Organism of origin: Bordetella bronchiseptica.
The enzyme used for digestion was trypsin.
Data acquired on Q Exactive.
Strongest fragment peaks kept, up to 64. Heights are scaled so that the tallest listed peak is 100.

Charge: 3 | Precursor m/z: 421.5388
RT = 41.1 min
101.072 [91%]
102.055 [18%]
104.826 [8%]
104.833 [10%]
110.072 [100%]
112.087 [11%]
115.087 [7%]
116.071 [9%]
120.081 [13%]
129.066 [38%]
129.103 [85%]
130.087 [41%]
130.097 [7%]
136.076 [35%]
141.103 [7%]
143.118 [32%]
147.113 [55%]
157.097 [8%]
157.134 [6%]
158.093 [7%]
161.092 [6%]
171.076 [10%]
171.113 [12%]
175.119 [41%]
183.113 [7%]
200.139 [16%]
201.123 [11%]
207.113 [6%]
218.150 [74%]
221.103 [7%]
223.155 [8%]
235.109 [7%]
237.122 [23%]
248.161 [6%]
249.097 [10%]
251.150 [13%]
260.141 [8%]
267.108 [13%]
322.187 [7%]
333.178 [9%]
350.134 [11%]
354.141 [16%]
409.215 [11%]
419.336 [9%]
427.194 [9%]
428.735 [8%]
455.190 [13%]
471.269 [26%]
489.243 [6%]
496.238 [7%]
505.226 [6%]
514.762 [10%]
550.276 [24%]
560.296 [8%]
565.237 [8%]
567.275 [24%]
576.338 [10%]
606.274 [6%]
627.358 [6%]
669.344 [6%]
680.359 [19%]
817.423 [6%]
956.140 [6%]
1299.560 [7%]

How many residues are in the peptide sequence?
Number of residues: 12.

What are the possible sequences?
1. GATSEHIAYDAK, probability 0.99

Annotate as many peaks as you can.
147.113,y1
218.150,y2
333.178,y3
496.238,y4
567.275,y5
680.359,y6
817.423,y7
409.215,y7²⁺
129.066,b2
129.103,y1-H2O
130.087,y1-NH3
200.139,y2-H2O
201.123,y2-NH3
565.237,b6-H2O
101.072,a2
207.113,int. AY-CO
223.155,int. HI-CO
235.109,int. AY
249.097,int. EH-H2O
251.150,int. HI
267.108,int. EH
322.187,int. HIA
350.134,int. AYD
354.141,int. SEH
455.190,int. TSEH
102.055,imm. E
110.072,imm. H
136.076,imm. Y